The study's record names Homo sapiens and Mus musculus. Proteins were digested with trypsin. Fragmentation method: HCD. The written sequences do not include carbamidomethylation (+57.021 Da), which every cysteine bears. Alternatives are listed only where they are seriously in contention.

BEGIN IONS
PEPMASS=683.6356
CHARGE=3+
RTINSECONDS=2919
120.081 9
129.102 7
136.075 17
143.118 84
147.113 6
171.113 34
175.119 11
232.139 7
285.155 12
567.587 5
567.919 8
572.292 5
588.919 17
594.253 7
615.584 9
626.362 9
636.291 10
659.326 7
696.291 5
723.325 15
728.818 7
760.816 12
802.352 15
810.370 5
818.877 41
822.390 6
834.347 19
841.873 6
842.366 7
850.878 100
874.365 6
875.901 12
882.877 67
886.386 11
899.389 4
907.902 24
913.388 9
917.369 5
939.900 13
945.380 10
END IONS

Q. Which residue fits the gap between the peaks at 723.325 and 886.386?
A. For a gap of 163.061, the match is tyrosine (Y), with residue mass 163.063.

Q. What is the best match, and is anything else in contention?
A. GLNPFERDSM(ox)YSQM(ox)WR [almost certain, 99%]

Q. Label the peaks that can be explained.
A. 175.119 = y1, 636.291 = y4, 723.325 = y5, 886.386 = y6, 696.291 = y10 2+, 760.816 = y11 2+, 834.347 = y12 2+, 882.877 = y13 2+, 588.919 = y13 3+, 939.900 = y14 2+, 171.113 = b2, 285.155 = b3, 572.292 = y4-CH4SO, 659.326 = y5-CH4SO, 822.390 = y6-CH4SO, 728.818 = y11-CH4SO 2+, 802.352 = y12-CH4SO 2+, 850.878 = y13-CH4SO 2+, 874.365 = y13-NH3 2+, 907.902 = y14-CH4SO 2+, 143.118 = a2, 120.081 = imm. F, 136.075 = imm. Y